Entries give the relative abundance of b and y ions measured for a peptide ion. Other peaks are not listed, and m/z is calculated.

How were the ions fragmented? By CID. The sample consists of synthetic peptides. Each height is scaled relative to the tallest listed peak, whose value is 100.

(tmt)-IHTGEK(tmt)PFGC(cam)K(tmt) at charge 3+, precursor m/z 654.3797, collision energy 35
188.642/1 "y1++",
343.254/21 "b1",
376.276/7 "y1",
419.228/2 "y5++",
480.313/14 "b2",
536.306/8 "y2",
562.845/36 "b6++",
581.361/9 "b3",
593.328/15 "y3",
597.857/56 "y6++",
611.371/6 "b7++",
638.382/11 "b4",
662.378/4 "y7++",
684.906/7 "b8++",
690.889/34 "y8++",
713.416/7 "b9++",
740.396/7 "y4",
741.413/43 "y9++",
767.425/23 "b5",
793.432/4 "b10++",
809.942/100 "y10++",
837.449/54 "y5",
1124.683/2 "b6",
1194.707/1 "y6",
1323.750/1 "y7",
1481.819/2 "y9"

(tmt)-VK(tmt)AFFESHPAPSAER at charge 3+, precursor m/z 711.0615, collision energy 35
329.239/2 "b1",
343.752/2 "b2++",
364.190/1 "y7++",
379.270/3 "b3++",
452.805/8 "b4++",
462.231/1 "y4",
476.236/1 "y9++",
526.339/10 "b5++",
540.757/1 "y10++",
559.283/12 "y5",
590.860/33 "b6++",
614.291/2 "y11++",
630.321/7 "y6",
634.376/36 "b7++",
686.497/3 "b2",
687.826/5 "y12++",
702.906/24 "b8++",
727.373/100 "y7",
751.432/3 "b9++",
757.534/2 "b3",
786.951/15 "b10++",
864.432/7 "y8",
901.973/4 "y14++",
904.602/3 "b4",
951.464/14 "y9",
979.033/23 "b14++",
1051.670/2 "b5",
1080.507/2 "y10",
1180.713/8 "b6",
1227.575/3 "y11",
1267.745/9 "b7",
1404.804/2 "b8"

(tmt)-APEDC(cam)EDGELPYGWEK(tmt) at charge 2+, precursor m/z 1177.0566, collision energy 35
376.276/9 "y1",
505.318/7 "y2",
527.303/5 "b3",
642.330/47 "b4",
691.398/7 "y3",
711.859/1 "y10++",
748.419/20 "y4",
802.360/2 "b5",
911.482/5 "y5",
913.909/1 "y13++",
931.403/8 "b6",
1008.535/100 "y6",
1026.957/12 "y15++",
1046.430/91 "b7",
1103.451/6 "b8",
1121.619/31 "y7",
1232.494/32 "b9",
1250.662/2 "y8",
1307.683/83 "y9",
1345.578/39 "b10",
1422.710/6 "y10",
1442.631/1 "b11",
1551.753/2 "y11",
1605.694/8 "b12",
1662.715/3 "b13",
1711.783/25 "y12",
1826.810/4 "y13",
1848.795/3 "b14",
1977.837/6 "b15"

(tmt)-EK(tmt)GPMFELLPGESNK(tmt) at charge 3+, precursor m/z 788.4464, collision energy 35
359.213/1 "b1",
376.276/9 "y1",
430.737/14 "y6++",
487.279/2 "y7++",
490.319/3 "y2",
501.296/2 "b5++",
574.831/5 "b6++",
577.351/6 "y3",
639.352/24 "b7++",
681.877/4 "y10++",
695.894/70 "b8++",
706.393/3 "y4",
716.471/2 "b2",
747.397/3 "y11++",
752.436/100 "b9++",
763.415/9 "y5",
773.492/12 "b3",
829.473/1 "b11++",
860.468/71 "y6",
893.994/7 "b12++",
937.510/3 "b13++",
973.552/5 "y7",
994.532/1 "b14++",
1001.585/2 "b5",
1003.063/1 "y14++",
1086.636/3 "y8",
1277.696/1 "b7",
1390.781/2 "b8",
1503.865/5 "b9"